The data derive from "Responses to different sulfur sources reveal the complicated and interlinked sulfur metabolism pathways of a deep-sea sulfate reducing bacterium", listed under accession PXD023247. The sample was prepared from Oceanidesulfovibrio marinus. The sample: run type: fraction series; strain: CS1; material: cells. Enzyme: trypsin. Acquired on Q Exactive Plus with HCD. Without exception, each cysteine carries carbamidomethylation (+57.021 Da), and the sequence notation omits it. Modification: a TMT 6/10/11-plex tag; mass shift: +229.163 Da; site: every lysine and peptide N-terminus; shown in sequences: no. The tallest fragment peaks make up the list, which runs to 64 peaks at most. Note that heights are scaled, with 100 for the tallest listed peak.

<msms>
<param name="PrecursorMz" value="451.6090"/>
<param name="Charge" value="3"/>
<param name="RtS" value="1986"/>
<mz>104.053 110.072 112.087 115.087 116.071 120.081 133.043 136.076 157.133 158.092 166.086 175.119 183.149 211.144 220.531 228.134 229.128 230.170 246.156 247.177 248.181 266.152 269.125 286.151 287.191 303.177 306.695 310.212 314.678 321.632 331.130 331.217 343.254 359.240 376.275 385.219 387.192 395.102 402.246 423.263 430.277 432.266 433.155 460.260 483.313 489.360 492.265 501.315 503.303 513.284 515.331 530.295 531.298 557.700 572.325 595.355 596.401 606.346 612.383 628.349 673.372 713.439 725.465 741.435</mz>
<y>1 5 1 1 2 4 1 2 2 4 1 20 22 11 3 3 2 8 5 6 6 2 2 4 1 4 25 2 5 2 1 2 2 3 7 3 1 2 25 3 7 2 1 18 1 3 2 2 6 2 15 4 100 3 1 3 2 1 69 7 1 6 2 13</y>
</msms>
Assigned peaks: 112.087 is imm. R-NH3; 158.092 is y(1)-NH3+; 175.119 is y(1)+; 183.149 is int. PL-CO; 211.144 is int. PL; 228.134 is int. VQ; 230.170 is intact tag; 286.151 is y(2)-NH3+; 303.177 is y(2)+; 306.695 is y(5)++; 310.212 is int. PIV; 331.217 is b(1)+; 385.219 is y(3)-NH3+; 402.246 is y(3)+; 432.266 is a(2)+; 460.260 is b(2)+; 503.303 is a(3)+; 513.284 is b(3)-H2O+; 515.331 is y(4)+; 531.298 is b(3)+; 595.355 is y(5)-NH3+; 612.383 is y(5)+; 628.349 is b(4)+; 713.439 is a(5)+; 725.465 is y(6)+; 741.435 is b(5)+
Best hit: TEAPLPIVQR - 99%
Elemental formula: C58[13C]4H106N15[15N]O17
Monoisotopic mass: 1351.8026 Da
Precursor mass error: +1.9 ppm
Intensity explained: 79%
Cleavages seen: 9 of 9
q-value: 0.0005